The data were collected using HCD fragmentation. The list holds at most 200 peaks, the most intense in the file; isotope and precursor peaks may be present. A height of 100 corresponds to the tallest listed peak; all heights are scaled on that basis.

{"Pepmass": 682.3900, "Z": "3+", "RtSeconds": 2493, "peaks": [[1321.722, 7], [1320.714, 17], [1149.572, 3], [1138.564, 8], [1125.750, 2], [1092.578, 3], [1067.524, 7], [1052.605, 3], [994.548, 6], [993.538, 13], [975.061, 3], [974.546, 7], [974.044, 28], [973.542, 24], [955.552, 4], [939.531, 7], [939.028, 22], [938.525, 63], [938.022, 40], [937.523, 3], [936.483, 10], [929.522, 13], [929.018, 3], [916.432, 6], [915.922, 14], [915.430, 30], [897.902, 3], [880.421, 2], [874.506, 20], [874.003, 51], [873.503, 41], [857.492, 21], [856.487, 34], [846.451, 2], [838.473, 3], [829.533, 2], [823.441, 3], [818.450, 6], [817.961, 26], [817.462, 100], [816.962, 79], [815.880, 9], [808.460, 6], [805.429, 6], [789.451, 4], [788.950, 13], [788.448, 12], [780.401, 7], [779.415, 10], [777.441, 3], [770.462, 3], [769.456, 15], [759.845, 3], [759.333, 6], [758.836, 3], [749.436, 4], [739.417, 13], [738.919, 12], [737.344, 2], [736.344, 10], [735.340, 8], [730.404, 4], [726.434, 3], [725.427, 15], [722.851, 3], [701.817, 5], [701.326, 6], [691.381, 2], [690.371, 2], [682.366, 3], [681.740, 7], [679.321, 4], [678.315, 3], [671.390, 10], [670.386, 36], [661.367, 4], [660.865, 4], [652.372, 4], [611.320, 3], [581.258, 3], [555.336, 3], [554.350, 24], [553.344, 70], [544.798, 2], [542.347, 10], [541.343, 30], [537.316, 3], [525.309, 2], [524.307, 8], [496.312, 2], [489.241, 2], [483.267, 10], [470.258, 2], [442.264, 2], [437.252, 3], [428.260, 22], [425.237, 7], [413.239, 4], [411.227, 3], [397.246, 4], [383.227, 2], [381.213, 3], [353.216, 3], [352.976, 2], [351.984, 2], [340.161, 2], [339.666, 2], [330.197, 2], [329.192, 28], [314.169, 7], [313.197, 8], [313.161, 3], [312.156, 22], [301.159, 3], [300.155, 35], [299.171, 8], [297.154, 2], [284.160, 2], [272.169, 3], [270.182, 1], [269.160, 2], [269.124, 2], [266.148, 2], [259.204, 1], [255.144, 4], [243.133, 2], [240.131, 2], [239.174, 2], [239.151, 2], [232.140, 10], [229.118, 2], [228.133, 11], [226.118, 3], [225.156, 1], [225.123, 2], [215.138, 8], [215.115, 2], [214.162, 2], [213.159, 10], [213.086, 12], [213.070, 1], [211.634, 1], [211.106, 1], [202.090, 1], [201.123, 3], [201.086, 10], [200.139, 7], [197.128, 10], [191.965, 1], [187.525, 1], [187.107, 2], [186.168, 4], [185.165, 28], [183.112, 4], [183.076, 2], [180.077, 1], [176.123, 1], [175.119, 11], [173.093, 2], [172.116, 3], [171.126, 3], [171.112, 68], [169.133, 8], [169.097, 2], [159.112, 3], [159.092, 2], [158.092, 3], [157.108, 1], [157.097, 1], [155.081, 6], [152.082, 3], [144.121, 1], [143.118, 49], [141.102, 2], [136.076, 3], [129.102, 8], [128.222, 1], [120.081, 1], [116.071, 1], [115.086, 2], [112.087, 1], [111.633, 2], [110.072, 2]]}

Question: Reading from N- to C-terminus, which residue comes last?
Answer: Arginine, i.e. R.

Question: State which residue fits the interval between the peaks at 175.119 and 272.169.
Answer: The separation is 97.050, consistent with proline (P) at residue mass 97.053.

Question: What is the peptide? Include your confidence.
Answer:
1. VAELGVRPGGGPVSVELVGPR | 99%

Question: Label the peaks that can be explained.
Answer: 175.119 y1; 272.169 y2; 329.192 y3; 428.260 y4; 541.343 y5; 670.386 y6; 769.456 y7; 856.487 y8; 955.552 y9; 1052.605 y10; 1320.714 y14; 660.865 y14++; 738.919 y15++; 788.448 y16++; 816.962 y17++; 873.503 y18++; 938.022 y19++; 973.542 y20++; 171.112 b2; 300.155 b3; 413.239 b4; 470.258 b5; 725.427 b7; 993.538 b11; 157.108 y1-H2O; 158.092 y1-NH3; 255.144 y2-NH3; 652.372 y6-H2O; 838.473 y8-H2O; 938.525 y9-NH3; 730.404 y15-NH3++; 929.018 y19-H2O++; 143.118 a2; 442.264 a5; 129.102 GV-CO internal; 155.081 PG internal; 157.097 GV internal; 159.112 VS-CO internal; 169.097 VS-H2O internal; 169.133 PV-CO internal; 173.093 AE-CO internal; 183.076 AE-H2O internal; 185.165 LV-CO internal; 187.107 VS internal; 197.128 PV internal; 201.086 AE internal; 201.123 VE-CO internal; 211.106 VE-H2O internal; 213.159 LV internal; 215.138 EL-CO internal; 225.123 EL-H2O internal; 229.118 VE internal; 243.133 EL internal; 266.148 PVS-H2O internal; 269.124 PGGG internal; 270.182 LGV internal; 284.160 PVS internal; 313.197 GVR internal; 314.169 AEL internal; 383.227 PVSV internal; 112.087 imm R-NH3; 144.121 a2 isotope; 172.116 b2 isotope; 176.123 y1 isotope; 186.168 LV-CO internal isotope; 202.090 AE internal isotope; 214.162 LV internal isotope; 301.159 b3 isotope; 330.197 y3 isotope; 542.347 y5 isotope; 661.367 y14++ isotope; 671.390 y6 isotope; 726.434 b7 isotope; 739.417 y15++ isotope; 770.462 y7 isotope; 788.950 y16++ isotope; 789.451 y16++ 2nd isotope; 817.462 y17++ isotope; 817.961 y17++ 2nd isotope; 857.492 y8 isotope; 874.003 y18++ isotope; 874.506 y18++ 2nd isotope; 939.531 y9-NH3 isotope; 974.044 y20++ isotope; 974.546 y20++ 2nd isotope; 994.548 b11 isotope; 1321.722 y14 isotope